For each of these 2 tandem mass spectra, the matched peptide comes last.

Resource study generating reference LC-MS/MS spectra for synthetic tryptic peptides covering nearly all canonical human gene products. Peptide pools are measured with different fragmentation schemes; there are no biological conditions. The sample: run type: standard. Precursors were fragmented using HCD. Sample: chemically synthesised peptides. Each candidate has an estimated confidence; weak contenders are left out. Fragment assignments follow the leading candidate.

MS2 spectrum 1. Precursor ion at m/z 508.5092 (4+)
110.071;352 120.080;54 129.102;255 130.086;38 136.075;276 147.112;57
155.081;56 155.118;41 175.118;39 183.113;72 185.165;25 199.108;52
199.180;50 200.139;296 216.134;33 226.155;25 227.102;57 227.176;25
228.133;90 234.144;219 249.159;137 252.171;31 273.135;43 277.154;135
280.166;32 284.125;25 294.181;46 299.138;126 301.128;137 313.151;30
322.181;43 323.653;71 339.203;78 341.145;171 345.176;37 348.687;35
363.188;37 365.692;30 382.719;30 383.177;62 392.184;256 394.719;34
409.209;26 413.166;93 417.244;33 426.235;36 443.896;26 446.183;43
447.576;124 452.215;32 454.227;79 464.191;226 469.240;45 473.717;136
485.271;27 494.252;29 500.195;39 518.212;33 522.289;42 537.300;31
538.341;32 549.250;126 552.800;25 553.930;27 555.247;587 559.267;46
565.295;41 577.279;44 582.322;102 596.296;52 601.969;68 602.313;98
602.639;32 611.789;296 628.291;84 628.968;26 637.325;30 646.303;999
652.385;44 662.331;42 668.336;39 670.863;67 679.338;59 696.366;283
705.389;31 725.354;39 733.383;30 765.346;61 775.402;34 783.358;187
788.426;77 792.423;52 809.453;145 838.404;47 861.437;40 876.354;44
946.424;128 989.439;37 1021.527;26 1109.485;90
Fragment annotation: [(110.071, "imm H"), (129.102, "y1-H2O"), (130.086, "y1-NH3"), (136.075, "imm Y"), (147.112, "y1"), (155.081, "int. PG"), (199.108, "int. PE-CO"), (199.180, "int. LL-CO"), (200.139, "a2"), (216.134, "y2-H2O"), (226.155, "int. KP"), (227.102, "int. PE"), (227.176, "int. LL"), (228.133, "b2"), (234.144, "y2"), (249.159, "int. LY-CO"), (273.135, "int. YH-CO"), (277.154, "int. LY"), (284.125, "int. PGE"), (301.128, "int. YH"), (323.653, "y6^2+"), (339.203, "b3-NH3"), (341.145, "int. PEN"), (345.176, "y3-H2O"), (348.687, "b6^2+"), (363.188, "y3"), (383.177, "y7-H2O^2+"), (392.184, "y7^2+"), (413.166, "int. PGEE"), (454.227, "int. PENL"), (464.191, "int. YYH"), (469.240, "int. KPEN"), (473.717, "y8^2+"), (500.195, "int. PGEES"), (549.250, "y5"), (555.247, "y9^2+"), (559.267, "y14^3+"), (565.295, "b5-NH3"), (577.279, "int. LYYH"), (582.322, "b5"), (601.969, "y15^3+"), (611.789, "y10^2+"), (628.291, "y6-H2O"), (628.968, "b16^3+"), (646.303, "y6"), (668.336, "y11^2+"), (679.338, "b6-NH3"), (696.366, "b6"), (725.354, "y12^2+"), (733.383, "b12-NH3^2+"), (765.346, "y7-H2O"), (783.358, "y7"), (792.423, "b7-NH3"), (809.453, "b7"), (838.404, "y14^2+"), (946.424, "y8"), (1109.485, "y9")]
Best match: NLKPENLLYYHPGEESK
Match confidence: 0.99
Close rivals: none

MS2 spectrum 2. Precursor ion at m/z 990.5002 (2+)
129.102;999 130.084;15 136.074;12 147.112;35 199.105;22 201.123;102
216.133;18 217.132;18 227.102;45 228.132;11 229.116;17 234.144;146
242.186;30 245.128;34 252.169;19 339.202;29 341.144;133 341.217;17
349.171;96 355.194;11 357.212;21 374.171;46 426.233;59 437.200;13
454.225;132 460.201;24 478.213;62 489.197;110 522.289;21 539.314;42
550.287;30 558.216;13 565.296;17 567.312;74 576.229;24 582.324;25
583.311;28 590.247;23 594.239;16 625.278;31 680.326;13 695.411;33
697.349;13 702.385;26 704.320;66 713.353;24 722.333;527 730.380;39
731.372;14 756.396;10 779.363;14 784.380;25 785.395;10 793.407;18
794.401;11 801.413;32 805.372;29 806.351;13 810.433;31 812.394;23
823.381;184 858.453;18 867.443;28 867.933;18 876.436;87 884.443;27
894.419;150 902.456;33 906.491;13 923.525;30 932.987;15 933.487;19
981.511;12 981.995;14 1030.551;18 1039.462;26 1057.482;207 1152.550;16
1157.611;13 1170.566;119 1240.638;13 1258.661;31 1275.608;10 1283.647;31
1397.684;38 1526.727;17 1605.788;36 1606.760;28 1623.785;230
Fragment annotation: [(129.102, "y1-H2O"), (130.084, "y1-NH3"), (136.074, "imm Y"), (147.112, "y1"), (199.105, "int. TP"), (201.123, "a2"), (216.133, "y2-H2O"), (217.132, "int. PF-CO"), (227.102, "int. PE"), (228.132, "int. NL"), (229.116, "b2"), (234.144, "y2"), (242.186, "int. LK"), (245.128, "int. PF"), (339.202, "b3-H2O"), (341.144, "int. PEN"), (341.217, "int. NLL"), (349.171, "y3"), (355.194, "int. KPE"), (357.212, "b3"), (374.171, "int. PFE"), (454.225, "int. PENL"), (460.201, "y4-H2O"), (478.213, "y4"), (489.197, "int. PFED"), (565.296, "b5-H2O"), (567.312, "int. PENLL"), (576.229, "int. PFEDS"), (583.311, "b5"), (625.278, "y5"), (680.326, "b6-NH3"), (697.349, "b6"), (704.320, "y6-H2O"), (722.333, "y6"), (730.380, "int. PENLLY"), (793.407, "b7-NH3"), (805.372, "y7-H2O"), (806.351, "y7-NH3"), (810.433, "b7"), (812.394, "y14^2+"), (823.381, "y7"), (867.443, "y15-H2O^2+"), (867.933, "y15-NH3^2+"), (876.436, "y15^2+"), (894.419, "y8"), (906.491, "b8-NH3"), (923.525, "b8"), (932.987, "y16^2+"), (933.487, "y16^2+ iso1"), (981.995, "prec-NH3^2+"), (1039.462, "y9-H2O"), (1057.482, "y9"), (1152.550, "y10-H2O"), (1157.611, "b10"), (1170.566, "y10"), (1258.661, "b11"), (1283.647, "y11"), (1397.684, "y12"), (1526.727, "y13"), (1605.788, "y14-H2O"), (1606.760, "y14-NH3"), (1623.785, "y14")]
Best match: DLKPENLLYATPFEDSK
Match confidence: 0.99
Close rivals: none